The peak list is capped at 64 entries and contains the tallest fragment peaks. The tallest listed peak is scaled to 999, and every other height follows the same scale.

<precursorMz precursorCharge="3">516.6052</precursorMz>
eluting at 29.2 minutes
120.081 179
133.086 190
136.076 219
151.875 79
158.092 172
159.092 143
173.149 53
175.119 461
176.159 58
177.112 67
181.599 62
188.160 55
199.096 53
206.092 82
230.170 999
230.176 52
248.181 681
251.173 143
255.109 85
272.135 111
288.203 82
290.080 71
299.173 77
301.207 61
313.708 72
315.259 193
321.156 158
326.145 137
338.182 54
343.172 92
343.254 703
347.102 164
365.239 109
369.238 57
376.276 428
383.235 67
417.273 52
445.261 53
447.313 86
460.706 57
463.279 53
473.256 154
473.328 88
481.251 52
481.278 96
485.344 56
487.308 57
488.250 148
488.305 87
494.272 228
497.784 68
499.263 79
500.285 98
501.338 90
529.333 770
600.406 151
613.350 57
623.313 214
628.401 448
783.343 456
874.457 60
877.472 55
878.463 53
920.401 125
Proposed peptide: [TMT6plex]-LWVHC[Carbamidomethyl]EGVYR (very high)
PTMs: a TMT 6/10/11-plex tag on the N-terminus and carbamidomethylation on C5
Theoretical neutral mass: 1546.7918 Da
Precursor mass error: +1.3 ppm
Explained intensity: 57%
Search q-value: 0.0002
Protein: C-X9-C motif containing 4 (Cmc4, A0A0G2K2W2)
Residues: 13-22
Organism: Rattus norvegicus
Order not fixed by the main ion series: G7-V8
Matched peaks:
120.081 179 none
133.086 190 none
136.076 219 Y immonium
151.875 79 none
158.092 172 y(1)-NH3
159.092 143 W immonium
173.149 53 none
175.119 461 y(1)
176.159 58 none
177.112 67 none
181.599 62 none
188.160 55 none
199.096 53 none
206.092 82 none
230.170 999 cleaved tag
230.176 52 none
248.181 681 none
251.173 143 none
255.109 85 none
272.135 111 none
288.203 82 none
290.080 71 int(C[Carbamidomethyl]E)
299.173 77 none
301.207 61 none
313.708 72 none
315.259 193 a(1)
321.156 158 y(2)-NH3
326.145 137 none
338.182 54 y(2)
343.172 92 none
343.254 703 b(1)
347.102 164 int(C[Carbamidomethyl]EG)
365.239 109 none
369.238 57 none
376.276 428 none
383.235 67 b(4)++
417.273 52 none
445.261 53 none
447.313 86 none
460.706 57 y(7)++
463.279 53 none
473.256 154 none
473.328 88 none
481.251 52 none
481.278 96 none
485.344 56 none
487.308 57 none
488.250 148 none
488.305 87 none
494.272 228 y(4)
497.784 68 none
499.263 79 none
500.285 98 none
501.338 90 a(2)
529.333 770 b(2)
600.406 151 a(3)
613.350 57 none
623.313 214 y(5)
628.401 448 b(3)
783.343 456 y(6)
874.457 60 none
877.472 55 none
878.463 53 none
920.401 125 y(7)

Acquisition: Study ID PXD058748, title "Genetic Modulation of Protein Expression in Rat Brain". Organism(s): Rattus norvegicus. Proteolytic enzyme: trypsin. The spectra come from Orbitrap Fusion, and fragmentation was by HCD.